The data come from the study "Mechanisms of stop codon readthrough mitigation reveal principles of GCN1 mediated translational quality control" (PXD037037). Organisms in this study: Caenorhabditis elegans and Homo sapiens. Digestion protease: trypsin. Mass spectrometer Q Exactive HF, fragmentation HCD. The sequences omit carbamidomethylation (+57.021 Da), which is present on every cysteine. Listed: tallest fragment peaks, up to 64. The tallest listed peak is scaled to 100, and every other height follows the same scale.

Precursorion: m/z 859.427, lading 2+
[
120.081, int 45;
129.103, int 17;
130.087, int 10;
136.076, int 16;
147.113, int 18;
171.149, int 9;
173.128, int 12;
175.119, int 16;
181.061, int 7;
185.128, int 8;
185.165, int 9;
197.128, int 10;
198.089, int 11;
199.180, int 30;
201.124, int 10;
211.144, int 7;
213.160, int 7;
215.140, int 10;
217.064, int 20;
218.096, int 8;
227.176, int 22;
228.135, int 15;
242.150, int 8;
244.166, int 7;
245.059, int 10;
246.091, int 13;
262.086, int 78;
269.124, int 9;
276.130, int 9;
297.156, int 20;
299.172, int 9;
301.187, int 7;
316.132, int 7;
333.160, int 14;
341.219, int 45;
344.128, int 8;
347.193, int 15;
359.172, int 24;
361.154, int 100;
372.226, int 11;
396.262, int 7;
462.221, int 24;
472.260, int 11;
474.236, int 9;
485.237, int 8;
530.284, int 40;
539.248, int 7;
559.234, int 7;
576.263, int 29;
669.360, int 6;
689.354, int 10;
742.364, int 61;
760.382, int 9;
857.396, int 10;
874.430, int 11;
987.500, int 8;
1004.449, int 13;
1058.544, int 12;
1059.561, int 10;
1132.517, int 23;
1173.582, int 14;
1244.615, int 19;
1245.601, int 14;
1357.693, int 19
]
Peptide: M[+15.9949]NVLADALNAINN[+0.9840]AEK
Confidence: near certain, 98%
Runners-up: none in contention
Mods: oxidation on M1 and deamidation on N13
Chemical formula: C71H120N20O27S
Monoisotopic mass: 1716.8353 Da
Explained intensity: 54%
Backbone bonds with an ion: 13 of 15
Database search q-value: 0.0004
Order not fixed by the main ion series: M1-N2, A14-E15
Interpreted peaks:
y1-H2O: 129.10
y1-NH3: 130.09
y1: 147.11
LA internal: 185.13
VL-CO internal: 185.17
b2-CH4SO: 198.09
VL internal: 213.16
LN internal: 228.14
b2-NH3: 245.06
b2: 262.09
b3-CH4SO: 297.16
ALN internal: 299.17
a3: 333.16
b3-NH3: 344.13
y3: 347.19
b3: 361.15
y4: 462.22
b4: 474.24
y5-NH3: 559.23
y5: 576.26
y6: 689.35
y7-H2O: 742.36
y7: 760.38
y8-NH3: 857.40
y8: 874.43
y9: 987.50
y10: 1058.54
y11: 1173.58
y12: 1244.62
y13: 1357.69